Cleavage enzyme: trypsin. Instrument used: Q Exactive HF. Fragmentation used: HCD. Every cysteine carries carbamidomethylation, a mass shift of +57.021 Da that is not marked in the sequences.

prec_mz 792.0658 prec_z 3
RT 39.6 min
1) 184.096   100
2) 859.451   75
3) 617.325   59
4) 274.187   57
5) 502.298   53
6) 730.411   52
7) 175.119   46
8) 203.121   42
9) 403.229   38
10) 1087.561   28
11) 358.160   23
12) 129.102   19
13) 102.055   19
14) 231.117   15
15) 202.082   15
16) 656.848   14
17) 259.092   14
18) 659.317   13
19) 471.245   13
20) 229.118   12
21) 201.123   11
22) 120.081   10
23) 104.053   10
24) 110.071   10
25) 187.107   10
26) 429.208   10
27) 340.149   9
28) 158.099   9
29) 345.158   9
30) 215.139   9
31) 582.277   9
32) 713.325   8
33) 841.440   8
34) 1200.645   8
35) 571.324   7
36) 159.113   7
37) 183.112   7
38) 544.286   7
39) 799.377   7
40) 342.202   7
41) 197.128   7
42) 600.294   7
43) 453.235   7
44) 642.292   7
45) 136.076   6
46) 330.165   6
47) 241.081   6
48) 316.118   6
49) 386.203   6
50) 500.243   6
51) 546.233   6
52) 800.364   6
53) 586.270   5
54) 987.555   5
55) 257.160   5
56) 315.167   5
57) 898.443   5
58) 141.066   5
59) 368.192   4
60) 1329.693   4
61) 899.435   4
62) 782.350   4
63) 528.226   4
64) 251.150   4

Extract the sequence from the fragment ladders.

Precursor record: m/z 792.0658 | charge 3+ | neutral mass 2373.176 Da.

y series | from C-terminus | start H2O + H+ (19.018):
y1 175.119: +156.101 = R
y2 274.187: +99.068 = V
y3 403.229: +129.042 = E
y4 502.298: +99.069 = V
y5 617.325: +115.027 = D
y6 730.411: +113.086 = L/I
y7 859.451: +129.040 = E
y 1087.561: +228.110 = a gap that fits D + L/I, or E + V, or M + P (order open)
y 1200.645: +113.084 = L/I
y 1329.693: +129.048 = E
Step from the final y ion to the whole peptide (MH+): 1044.49 = a gap of unknown composition

b series, reading in from the N-terminus, initial value a proton (1.007):
b2 231.117: +230.110 = a gap that fits E + T, or M + V (order open)
b3 345.158: +114.041 = N
b5 546.233: +201.075 = a gap that fits N + S (order open)
b6 659.317: +113.084 = L/I

From b 659.317, y 1329.693 and the neutral mass: 386.18 = a gap of unknown composition

What the steps support is (230.110 Da)N(201.075 Da)L(386.18 Da)EL(228.110 Da)ELDVEVR; they leave the rest open. Leu and Ile weigh the same, so both are written L.

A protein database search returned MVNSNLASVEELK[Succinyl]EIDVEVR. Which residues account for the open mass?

MV accounts for the 230.110 gap (calc. 230.109).
SN accounts for the 201.075 gap (calc. 201.075).
ASVE accounts for the 386.18 gap (calc. 386.180).
K[Succinyl] accounts for the 228.110 gap (calc. 228.111).
The whole peptide comes to 2373.173 Da, against 2373.176 measured.

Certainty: firm, 99%
Fragment annotation: immonium E = 102.055; immonium M = 104.053; internal-SV-CO = 159.113; y1 = 175.119; internal-SV = 187.107; internal-VE-CO = 201.123; internal-NS = 202.082; a2 = 203.121; internal-VE = 229.118; b2 = 231.117; internal-EE-H2O = 241.081; y2-NH3 = 257.160; internal-EE = 259.092; y2 = 274.187; internal-SNL = 315.167; internal-K[Succinyl]E-CO = 330.165; internal-K[Succinyl]E-H2O = 340.149; internal-LK[Succinyl] = 342.202; b3 = 345.158; internal-K[Succinyl]E = 358.160; y3-NH3 = 386.203; y3 = 403.229; internal-NSNL = 429.208; internal-ELK[Succinyl]-H2O = 453.235; internal-ELK[Succinyl] = 471.245; y4 = 502.298; b5-H2O = 528.226; y8 2+ = 544.286; b5 = 546.233; internal-K[Succinyl]EID = 586.270; y5-NH3 = 600.294; y5 = 617.325; b6-NH3 = 642.292; b6 = 659.317; b7-NH3 = 713.325; y6 = 730.411; b8-H2O = 799.377; b8-NH3 = 800.364; y7-H2O = 841.440; y7 = 859.451; b9-H2O = 898.443; b9-NH3 = 899.435; y8 = 1087.561; y9 = 1200.645; y10 = 1329.693